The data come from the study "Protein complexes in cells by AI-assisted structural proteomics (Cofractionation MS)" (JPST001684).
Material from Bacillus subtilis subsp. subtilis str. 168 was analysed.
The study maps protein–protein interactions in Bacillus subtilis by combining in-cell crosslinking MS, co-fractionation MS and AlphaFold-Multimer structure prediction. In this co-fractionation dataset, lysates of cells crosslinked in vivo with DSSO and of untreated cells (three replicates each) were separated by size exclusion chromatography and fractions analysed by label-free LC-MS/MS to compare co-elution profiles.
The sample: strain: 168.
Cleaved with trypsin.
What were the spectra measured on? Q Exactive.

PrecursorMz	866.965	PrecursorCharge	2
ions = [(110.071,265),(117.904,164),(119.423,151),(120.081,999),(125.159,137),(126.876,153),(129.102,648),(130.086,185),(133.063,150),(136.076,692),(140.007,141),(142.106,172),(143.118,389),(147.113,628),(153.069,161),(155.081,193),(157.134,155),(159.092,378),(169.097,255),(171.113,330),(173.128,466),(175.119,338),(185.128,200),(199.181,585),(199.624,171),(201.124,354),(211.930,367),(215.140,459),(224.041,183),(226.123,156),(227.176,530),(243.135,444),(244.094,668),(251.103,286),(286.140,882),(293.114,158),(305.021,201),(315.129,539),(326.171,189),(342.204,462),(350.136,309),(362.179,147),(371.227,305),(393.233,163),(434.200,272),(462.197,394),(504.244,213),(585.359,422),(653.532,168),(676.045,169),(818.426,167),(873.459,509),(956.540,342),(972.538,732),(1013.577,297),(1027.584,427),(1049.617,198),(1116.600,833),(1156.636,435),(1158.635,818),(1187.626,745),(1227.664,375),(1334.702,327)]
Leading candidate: GLDLFAGSGGLGIEALSR (fairly high, 90%)
Chemical formula: C76H125N21O25 | Bond coverage: 7 of 17 | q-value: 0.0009 | Protein: Putative rRNA methyltransferase YlbH (ylbH, O34331) | Protein's organism: Bacillus subtilis | Precursor neutral mass: 1731.915 Da
What each peak is: 175.119 is y1, 972.538 is y10, 1116.600 is y12, 1187.626 is y13, 1334.702 is y14, 171.113 is b2, 286.140 is b3, 143.118 is a2, 342.204 is internal-LDL, 120.081 is immonium F